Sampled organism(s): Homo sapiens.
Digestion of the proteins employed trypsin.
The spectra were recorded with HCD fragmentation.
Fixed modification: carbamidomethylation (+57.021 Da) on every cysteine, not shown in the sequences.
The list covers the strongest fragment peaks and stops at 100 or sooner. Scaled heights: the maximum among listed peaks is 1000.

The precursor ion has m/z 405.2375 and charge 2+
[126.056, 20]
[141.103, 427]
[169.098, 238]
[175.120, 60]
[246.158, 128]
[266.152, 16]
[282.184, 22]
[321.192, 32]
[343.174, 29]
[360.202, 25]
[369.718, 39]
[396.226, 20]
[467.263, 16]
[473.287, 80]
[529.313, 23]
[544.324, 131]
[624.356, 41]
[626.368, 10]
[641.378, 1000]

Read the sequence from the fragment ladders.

Neutral mass 808.460 Da (precursor m/z 405.2375, 2+).

y series, C-terminal end first, starting from the mass of water plus a proton (19.018):
y1 175.120: +156.102 = R
y2 246.158: +71.038 = A
y3 360.202: +114.044 = N
y4 473.287: +113.085 = L/I
y5 544.324: +71.037 = A
y6 641.378: +97.054 = P
Delta mass, final y ion to intact peptide (MH+): 168.09 = a gap consistent with A + P

b ladder, read from the N-terminal end, beginning with a proton (1.007):
b2 169.098: +168.091 = a gap consistent with A + P
b3 266.152: +97.054 = P

Sequence with mass gaps: {168.091}PALNAR. Mass does not tell L from I, so L stands for either.

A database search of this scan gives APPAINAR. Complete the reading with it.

Gap 168.091 -> AP (168.090)
Calculated mass 808.456 Da; observed 808.460 Da.

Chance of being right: 99%
Peak assignments: 141.103 -> a2, 169.098 -> b2, 175.120 -> y1, 246.158 -> y2, 266.152 -> b3, 282.184 -> internal PAI, 321.192 -> y6 2+, 343.174 -> y3-NH3, 360.202 -> y3, 369.718 -> y7 2+, 396.226 -> internal PAIN, 467.263 -> internal PAINA, 473.287 -> y4, 544.324 -> y5, 624.356 -> y6-NH3, 641.378 -> y6